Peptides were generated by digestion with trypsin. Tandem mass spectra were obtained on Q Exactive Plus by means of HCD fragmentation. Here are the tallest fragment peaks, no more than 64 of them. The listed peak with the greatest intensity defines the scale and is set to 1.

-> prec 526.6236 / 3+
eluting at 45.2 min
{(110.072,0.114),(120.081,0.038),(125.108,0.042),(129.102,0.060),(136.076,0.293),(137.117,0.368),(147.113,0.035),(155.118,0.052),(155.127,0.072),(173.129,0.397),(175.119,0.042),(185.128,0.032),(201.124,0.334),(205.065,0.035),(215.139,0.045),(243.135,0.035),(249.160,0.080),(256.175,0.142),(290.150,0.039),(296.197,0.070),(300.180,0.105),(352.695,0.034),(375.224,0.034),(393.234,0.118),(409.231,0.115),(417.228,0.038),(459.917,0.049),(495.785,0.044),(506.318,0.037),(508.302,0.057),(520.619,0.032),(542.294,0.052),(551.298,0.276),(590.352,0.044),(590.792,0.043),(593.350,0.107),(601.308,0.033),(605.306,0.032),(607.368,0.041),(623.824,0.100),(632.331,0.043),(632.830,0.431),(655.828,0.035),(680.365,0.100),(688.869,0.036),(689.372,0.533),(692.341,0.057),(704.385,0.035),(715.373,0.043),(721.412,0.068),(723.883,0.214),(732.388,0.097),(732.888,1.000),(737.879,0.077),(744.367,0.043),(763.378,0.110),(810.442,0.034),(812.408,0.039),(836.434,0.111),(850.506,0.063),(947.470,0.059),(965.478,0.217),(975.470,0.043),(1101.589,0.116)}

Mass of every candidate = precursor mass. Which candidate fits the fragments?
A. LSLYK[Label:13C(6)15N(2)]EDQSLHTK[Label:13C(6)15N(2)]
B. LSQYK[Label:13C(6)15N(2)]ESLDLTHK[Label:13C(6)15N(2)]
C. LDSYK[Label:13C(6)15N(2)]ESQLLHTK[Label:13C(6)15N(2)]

Candidate A.

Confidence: almost certain, 99%
Fragment annotation:
  732.89 y12++
  689.37 y11++
  632.83 y10++
  173.13 a2
  137.12 y1-H2O
  201.12 b2
  136.08 Y immonium
  551.30 y9++
  965.48 y8
  723.88 y12-H2O++
  256.18 y2
  393.23 y3
  1101.59 y9
  110.07 H immonium
  836.43 y7
  593.35 y5
  300.18 int. YK[Label:13C(6)15N(2)]
  680.37 y11-H2O++
  623.82 y10-H2O++
  155.13 y1
  296.20 b3-H2O
  721.41 y6
  947.47 y8-H2O
  542.29 y9-H2O++
  459.92 y11+++
  506.32 y4
  704.39 y6-NH3
  375.22 y3-H2O
  352.70 y6-NH3++
  520.62 precursor-H2O+++